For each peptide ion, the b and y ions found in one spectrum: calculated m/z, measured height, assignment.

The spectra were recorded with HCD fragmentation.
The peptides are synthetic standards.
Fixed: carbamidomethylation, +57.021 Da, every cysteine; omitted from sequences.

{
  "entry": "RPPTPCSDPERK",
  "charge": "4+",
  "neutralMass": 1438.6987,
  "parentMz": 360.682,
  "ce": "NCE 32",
  "Mz": [254.161,529.309,265.158,432.257,891.399,731.368,494.729,452.262,303.214,446.203,176.111,147.113],
  "height": [1.000,0.549,0.447,0.175,0.156,0.149,0.108,0.105,0.097,0.042,0.028,0.026],
  "label": ["b2","y4","y4(2+)","y3","y7","y6","y8(2+)","b4","y2","y7(2+)","b3(2+)","y1"]
}

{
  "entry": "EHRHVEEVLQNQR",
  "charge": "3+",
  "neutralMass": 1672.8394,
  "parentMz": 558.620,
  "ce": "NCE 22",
  "Mz": [508.749,545.279,658.363,565.291,459.215,417.220,394.694,629.320,330.172,1015.517,757.432,886.474,329.685,704.376,1016.491,560.269,557.796,379.219,267.109,273.143],
  "height": [1.000,0.729,0.662,0.577,0.352,0.325,0.256,0.247,0.203,0.154,0.152,0.151,0.143,0.124,0.122,0.059,0.047,0.034,0.033,0.027],
  "label": ["b8(2+)","y4","y5","b9(2+)","b7(2+)","y3","b6(2+)","b10(2+)","b5(2+)","y8","y6","y7","y5(2+)","y11(2+)","b8","b4","y9(2+)","y6(2+)","b2","y4(2+)"]
}

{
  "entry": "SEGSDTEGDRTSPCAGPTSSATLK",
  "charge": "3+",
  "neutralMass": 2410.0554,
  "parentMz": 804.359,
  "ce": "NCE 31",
  "Mz": [217.082,1097.998,861.468,853.412,804.446,968.457,917.934,1025.971,932.505,274.103,595.298,1222.482,1189.588,147.113,361.245,767.388,260.197,606.346,402.727,1069.487,519.314,361.135,1092.535,707.393,432.282,476.162,824.902,903.366,1276.620,1034.402,1135.450,1607.624,611.745,740.286,577.210,431.237,1550.602,1377.668],
  "height": [1.000,0.737,0.571,0.495,0.415,0.392,0.331,0.320,0.297,0.293,0.279,0.194,0.189,0.189,0.176,0.170,0.165,0.161,0.153,0.148,0.125,0.120,0.110,0.108,0.103,0.070,0.062,0.035,0.035,0.034,0.030,0.027,0.023,0.023,0.022,0.021,0.021,0.016],
  "label": ["b2","y22(2+)","y9","y17(2+)","y8","y19(2+)","y18(2+)","y20(2+)","y10","b3","y12(2+)","b12","y12","y1","y3","y15(2+)","y2","y6","y8(2+)","y21(2+)","y5","b4","y11","y7","y4","b5","y16(2+)","b18(2+)","y13","b10","b11","b16","b12(2+)","b14(2+)","b6","y9(2+)","b15","y14"]
}

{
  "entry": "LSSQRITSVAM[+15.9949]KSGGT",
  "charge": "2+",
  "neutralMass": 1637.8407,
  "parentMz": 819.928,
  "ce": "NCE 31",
  "Mz": [972.547,1043.584,703.377,1190.620,449.235,667.308,685.399,786.447,731.888,596.271,873.479,760.398,572.315,719.870,522.296,659.861,853.408,763.386,595.814,177.087,1318.715,201.123],
  "height": [1.000,0.853,0.779,0.709,0.697,0.389,0.381,0.352,0.343,0.310,0.277,0.226,0.206,0.166,0.141,0.132,0.110,0.106,0.100,0.083,0.079,0.063],
  "label": ["b9","b10","b13(2+)","b11","y5","y7","b6","b7","b14(2+)","y6","b8","b15(2+)","b5","y14(2+)","b10(2+)","b12(2+)","y9","y15(2+)","b11(2+)","y2","b12","b2"]
}